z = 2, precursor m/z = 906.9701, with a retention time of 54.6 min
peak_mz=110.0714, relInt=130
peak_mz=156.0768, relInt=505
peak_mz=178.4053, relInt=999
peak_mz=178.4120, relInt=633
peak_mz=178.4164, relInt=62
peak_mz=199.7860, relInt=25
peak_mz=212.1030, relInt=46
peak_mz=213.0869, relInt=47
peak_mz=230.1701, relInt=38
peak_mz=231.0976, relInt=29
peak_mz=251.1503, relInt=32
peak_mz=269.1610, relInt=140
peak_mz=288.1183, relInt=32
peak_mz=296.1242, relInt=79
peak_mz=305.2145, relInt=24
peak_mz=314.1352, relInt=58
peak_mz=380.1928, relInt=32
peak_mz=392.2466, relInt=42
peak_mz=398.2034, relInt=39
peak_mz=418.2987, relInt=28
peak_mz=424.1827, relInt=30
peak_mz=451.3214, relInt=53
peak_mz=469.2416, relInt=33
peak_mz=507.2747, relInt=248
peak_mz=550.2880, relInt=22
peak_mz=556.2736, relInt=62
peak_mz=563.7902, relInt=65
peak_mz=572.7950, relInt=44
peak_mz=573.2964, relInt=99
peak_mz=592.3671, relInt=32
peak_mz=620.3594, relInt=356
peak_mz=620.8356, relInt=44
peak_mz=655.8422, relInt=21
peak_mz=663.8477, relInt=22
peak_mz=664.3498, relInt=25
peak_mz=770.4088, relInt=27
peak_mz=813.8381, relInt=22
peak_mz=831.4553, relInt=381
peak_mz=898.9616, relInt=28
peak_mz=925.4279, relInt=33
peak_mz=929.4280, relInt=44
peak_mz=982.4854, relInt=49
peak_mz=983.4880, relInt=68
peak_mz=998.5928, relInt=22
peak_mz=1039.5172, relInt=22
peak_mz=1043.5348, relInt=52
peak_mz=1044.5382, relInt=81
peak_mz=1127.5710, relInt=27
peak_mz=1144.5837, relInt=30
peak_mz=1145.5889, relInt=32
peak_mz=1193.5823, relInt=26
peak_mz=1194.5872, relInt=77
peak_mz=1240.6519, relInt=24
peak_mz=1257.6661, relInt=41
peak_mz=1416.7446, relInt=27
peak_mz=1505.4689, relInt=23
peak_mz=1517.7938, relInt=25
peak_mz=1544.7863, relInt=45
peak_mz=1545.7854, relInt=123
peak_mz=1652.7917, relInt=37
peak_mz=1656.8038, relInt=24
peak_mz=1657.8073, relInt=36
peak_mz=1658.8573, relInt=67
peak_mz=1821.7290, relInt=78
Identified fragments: 110.0714 Imm-H | 156.0768 y1 | 212.1030 internal PN | 213.0869 internal PD | 251.1503 y2-18 | 269.1610 y2 | 288.1183 internal SAE | 296.1242 internal PDT-18 | 305.2145 cleaved tag | 314.1352 internal PDT | 380.1928 y3-18 | 392.2466 b1 | 398.2034 y3 | 424.1827 internal PNPD | 469.2416 y4 | 507.2747 b2 | 556.2736 y5 | 592.3671 a3 | 620.3594 b3 | 770.4088 y7 | 831.4553 b5 | 982.4854 y9 | 1043.5348 b7 | 1144.5837 b8 | 1145.5889 b8+i | 1193.5823 y11 | 1240.6519 b9-17 | 1257.6661 b9 | 1544.7863 b12
Sequence: (tmtpro)-SDLPNPDTLSAELH
Confidence: very strong, 99%
Mods: a TMTpro tag on the N-terminus | Formula: C72[13C]7H126N18[15N]2O28 | Matched intensity: 47% | Backbone bonds with an ion: 11 of 13 | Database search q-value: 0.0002 | Source protein: 52 kDa repressor of the inhibitor of the protein kinase (THAP12, O43422) | Taxon: Homo sapiens | Precursor neutral mass: 1811.926 Da | Specificity: one end was not made by the enzyme | Residues the ladder does not order: P4-N5, P6-D7

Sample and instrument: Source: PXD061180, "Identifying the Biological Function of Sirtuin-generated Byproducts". Sample source (organism): Homo sapiens. Recorded for this sample: strain: HCT116; material: cell lysate; extract: soluble fraction after 48-58 °C heat gradient; multiplexed treatments: water control, O-acetyl-ADP-ribose, ADP-ribose, nicotinamide, NAD, AMP (1 mM each). Digestion: trypsin. MS instrument: Orbitrap Fusion Lumos | fragmentation: HCD.